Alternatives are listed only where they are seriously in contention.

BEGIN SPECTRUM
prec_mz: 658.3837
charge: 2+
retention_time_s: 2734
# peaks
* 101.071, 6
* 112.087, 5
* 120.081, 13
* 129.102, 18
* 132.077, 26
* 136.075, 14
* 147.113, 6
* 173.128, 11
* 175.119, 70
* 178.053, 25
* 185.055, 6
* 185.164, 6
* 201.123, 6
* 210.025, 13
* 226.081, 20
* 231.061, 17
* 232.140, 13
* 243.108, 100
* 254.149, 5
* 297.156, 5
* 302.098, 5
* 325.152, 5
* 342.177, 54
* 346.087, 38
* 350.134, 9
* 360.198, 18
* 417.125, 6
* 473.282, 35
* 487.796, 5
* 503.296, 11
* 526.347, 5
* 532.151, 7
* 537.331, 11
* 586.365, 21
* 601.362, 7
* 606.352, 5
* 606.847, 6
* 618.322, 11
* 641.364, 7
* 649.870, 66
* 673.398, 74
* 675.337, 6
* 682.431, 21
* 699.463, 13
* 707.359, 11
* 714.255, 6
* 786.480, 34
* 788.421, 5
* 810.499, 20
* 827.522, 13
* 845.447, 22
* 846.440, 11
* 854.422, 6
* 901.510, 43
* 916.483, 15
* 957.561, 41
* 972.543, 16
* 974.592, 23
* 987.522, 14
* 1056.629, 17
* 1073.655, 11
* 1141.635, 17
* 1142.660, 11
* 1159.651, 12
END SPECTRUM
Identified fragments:
mz,ion
175.119,y1
699.463,y6
827.522,y7
974.592,y8
487.796,y8^2+
1073.655,y9
537.331,y9^2+
601.362,y10^2+
243.108,b2
342.177,b3
1141.635,b10
526.347,y4-NH3
682.431,y6-NH3
810.499,y7-NH3
957.561,y8-NH3
1056.629,y9-NH3
226.081,b2-NH3
325.152,b3-NH3
649.870,p-NH3^2+
101.071,imm(Q)
112.087,imm(R-NH3)
120.081,imm(F)
Suggested sequence: NQVFQGVVIRR
Certainty: very high, 99%
Modifications: none; Molecular formula: C58H98N20O15; Theoretical neutral mass: 1314.7521 Da; Matched intensity: 46%; Bond coverage: 6 of 10; From protein: Large ribosomal subunit protein bL19 (rplS, A0A9R0U7B2); Protein positions: 39-49; Taxon: Amycolatopsis mediterranei; Observed mass: 1314.753 Da; Order not fixed by the main ion series: G6-R10

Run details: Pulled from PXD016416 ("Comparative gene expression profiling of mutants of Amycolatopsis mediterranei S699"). Sample species: Amycolatopsis mediterranei S699. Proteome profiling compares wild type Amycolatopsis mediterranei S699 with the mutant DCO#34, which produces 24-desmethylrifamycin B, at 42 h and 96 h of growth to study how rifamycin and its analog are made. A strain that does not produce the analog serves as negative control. Experimental condition: material: cells. Proteolysis was carried out with trypsin. These spectra were measured on Q Exactive.